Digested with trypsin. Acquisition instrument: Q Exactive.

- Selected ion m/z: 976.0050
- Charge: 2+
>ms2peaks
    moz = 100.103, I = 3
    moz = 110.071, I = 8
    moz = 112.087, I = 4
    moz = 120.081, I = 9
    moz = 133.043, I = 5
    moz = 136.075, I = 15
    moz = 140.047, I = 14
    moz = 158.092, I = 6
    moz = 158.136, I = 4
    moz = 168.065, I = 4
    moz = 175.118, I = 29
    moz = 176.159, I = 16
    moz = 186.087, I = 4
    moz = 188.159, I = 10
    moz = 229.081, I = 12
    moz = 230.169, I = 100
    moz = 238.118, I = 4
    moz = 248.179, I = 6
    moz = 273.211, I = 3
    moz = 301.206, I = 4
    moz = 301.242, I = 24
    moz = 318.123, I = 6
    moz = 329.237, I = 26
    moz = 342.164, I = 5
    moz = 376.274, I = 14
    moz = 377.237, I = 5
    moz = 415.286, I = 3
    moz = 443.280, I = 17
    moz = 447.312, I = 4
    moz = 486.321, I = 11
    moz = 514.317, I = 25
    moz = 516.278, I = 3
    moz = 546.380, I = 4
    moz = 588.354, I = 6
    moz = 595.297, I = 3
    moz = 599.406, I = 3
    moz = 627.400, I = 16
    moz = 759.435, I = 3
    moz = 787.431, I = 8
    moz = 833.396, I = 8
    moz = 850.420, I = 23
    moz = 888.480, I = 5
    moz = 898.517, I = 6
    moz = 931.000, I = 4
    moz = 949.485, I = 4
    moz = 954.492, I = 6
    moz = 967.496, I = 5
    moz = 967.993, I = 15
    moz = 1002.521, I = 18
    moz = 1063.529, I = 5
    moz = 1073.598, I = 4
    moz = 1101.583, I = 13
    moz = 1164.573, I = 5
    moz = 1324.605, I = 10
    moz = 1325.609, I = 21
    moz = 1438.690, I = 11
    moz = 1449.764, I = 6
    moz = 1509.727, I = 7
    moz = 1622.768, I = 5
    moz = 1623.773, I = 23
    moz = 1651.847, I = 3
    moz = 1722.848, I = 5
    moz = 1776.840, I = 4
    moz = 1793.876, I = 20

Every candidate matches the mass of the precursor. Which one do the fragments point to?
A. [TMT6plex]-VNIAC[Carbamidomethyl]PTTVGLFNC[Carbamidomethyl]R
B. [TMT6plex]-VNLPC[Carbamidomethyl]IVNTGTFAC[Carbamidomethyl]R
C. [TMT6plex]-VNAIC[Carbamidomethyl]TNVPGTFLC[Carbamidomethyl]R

C
Match counts for b and y ions: 8 for A, 4 for B and 16 for C.

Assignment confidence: 99%
Fragment ions: 112.087: imm(R-NH3), 120.081: imm(F), 133.043: imm(C(cam)), 158.092: y1-NH3, 175.118: y1, 186.087: internal NA, 230.169: tag ion, 301.242: a1, 318.123: y2-NH3, 329.237: b1, 415.286: a2, 443.280: b2, 486.321: a3, 514.317: b3, 516.278: internal PGTFL, 595.297: y4, 599.406: a4, 627.400: b4, 759.435: a5, 787.431: b5, 833.396: y7-NH3, 850.420: y7, 888.480: b6, 949.485: y8, 967.496: p-NH3^2+, 1002.521: b7, 1063.529: y9, 1073.598: a8, 1101.583: b8, 1164.573: y10, 1324.605: y11, 1622.768: y14